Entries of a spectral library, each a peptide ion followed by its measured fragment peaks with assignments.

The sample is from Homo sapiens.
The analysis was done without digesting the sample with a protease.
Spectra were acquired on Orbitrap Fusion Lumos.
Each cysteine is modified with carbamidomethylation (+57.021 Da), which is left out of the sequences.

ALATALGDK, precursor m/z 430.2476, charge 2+
120.080 15
129.102 122 y1-H2O
130.086 16 y1-NH3
136.075 15
145.096 16 int(AT-CO)
147.112 38 y1
155.081 17 int(AT-H2O)
157.096 12
157.133 646 a2
159.112 15
173.092 31 int(AT)
173.128 16
185.128 294 b2
226.118 83
240.133 14
244.129 34 y2-H2O
244.165 14
249.159 10
256.165 32 b3
262.139 44 y2
286.137 12 int(LGD)
286.174 14 int(LAT)
301.149 12 y3-H2O
319.160 174 y3
329.181 20 y7-H2O^2
329.217 19 a4
339.200 21 b4-H2O
357.175 15 int(ALGD)
357.213 22 b4
385.723 31 y8-H2O^2
414.234 15 y4-H2O
432.244 167 y4
503.281 175 y5
511.250 16
524.311 12
529.261 16
579.346 10
579.846 16
586.318 11 y6-H2O
596.307 12
604.329 347 y6
657.355 145 y7-H2O
659.372 11
675.366 999 y7
686.437 13
714.430 13
788.450 41 y8
1001.598 23
1029.590 44
1175.697 43
Estimated confidence: 99%

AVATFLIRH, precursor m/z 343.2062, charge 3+
100.075 98
110.061 69
110.071 131 imm. H
120.081 602 imm. F
122.081 73
123.117 155
127.086 62
131.070 49
143.094 43
143.118 999 a2
145.049 40
145.097 190 int(AT-CO)
155.081 62 int(AT-H2O)
161.002 182
162.998 137
171.113 189 b2
173.091 125 int(AT)
173.128 69
175.118 80
187.001 46
187.959 124
202.107 348
204.963 76
221.128 253 int(TF-CO)
231.112 61 int(TF-H2O)
233.164 92 int(FL-CO)
243.146 143
249.122 89 int(TF)
253.165 60
260.112 63
261.075 88
261.159 52 int(FL)
269.101 90
269.675 70 y4^2
272.148 81
276.161 78
279.085 61
282.948 53
288.202 189
295.150 41 y2-NH3
297.096 70
302.149 101
307.081 44
311.145 304
312.176 112 y2
383.274 95 int(LIR)
390.228 44
393.733 71 y6^2
398.726 60
401.286 217
402.211 191
425.261 437 y3
476.843 42
538.345 750 y4
548.355 395
631.389 51
649.407 86
668.386 66 y5-NH3
685.412 759 y5
746.339 47
786.461 224 y6
857.495 70 y7
922.764 65
1025.566 56
Estimated confidence: 99%